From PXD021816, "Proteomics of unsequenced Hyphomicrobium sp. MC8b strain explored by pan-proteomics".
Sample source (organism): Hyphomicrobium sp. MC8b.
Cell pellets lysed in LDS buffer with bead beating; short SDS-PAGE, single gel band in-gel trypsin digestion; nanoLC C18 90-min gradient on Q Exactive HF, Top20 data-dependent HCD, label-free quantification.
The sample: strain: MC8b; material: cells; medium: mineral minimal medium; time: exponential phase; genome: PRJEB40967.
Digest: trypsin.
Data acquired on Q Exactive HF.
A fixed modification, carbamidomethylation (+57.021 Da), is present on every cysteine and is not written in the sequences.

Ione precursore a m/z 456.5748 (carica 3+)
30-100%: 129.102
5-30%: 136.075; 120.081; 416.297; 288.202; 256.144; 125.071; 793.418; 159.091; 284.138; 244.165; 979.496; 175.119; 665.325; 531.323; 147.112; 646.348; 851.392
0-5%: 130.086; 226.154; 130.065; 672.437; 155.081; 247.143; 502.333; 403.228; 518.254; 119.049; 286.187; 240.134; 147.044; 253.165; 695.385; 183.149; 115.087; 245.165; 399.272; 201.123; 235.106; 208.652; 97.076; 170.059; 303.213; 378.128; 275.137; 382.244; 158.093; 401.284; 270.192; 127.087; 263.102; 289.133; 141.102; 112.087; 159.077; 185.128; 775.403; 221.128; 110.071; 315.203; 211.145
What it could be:
1. YKPWFDDLRK [firm, 99%]
Theoretical neutral mass: 1366.7034 Da
Precursor mass error: -0.6 ppm
Explained intensity: 58%
Measured neutral mass: 1366.703 Da
Ions assigned: 147.11 -> y1, 303.21 -> y2, 416.30 -> y3, 208.65 -> y3²⁺, 531.32 -> y4, 646.35 -> y5, 793.42 -> y6, 979.50 -> y7, 129.10 -> y1-H2O, 130.09 -> y1-NH3, 286.19 -> y2-NH3, 399.27 -> y3-NH3, 775.40 -> y6-H2O, 275.14 -> b2-NH3, 378.13 -> FDD internal, 112.09 -> imm R-NH3, 120.08 -> imm F, 136.08 -> imm Y, 159.09 -> imm W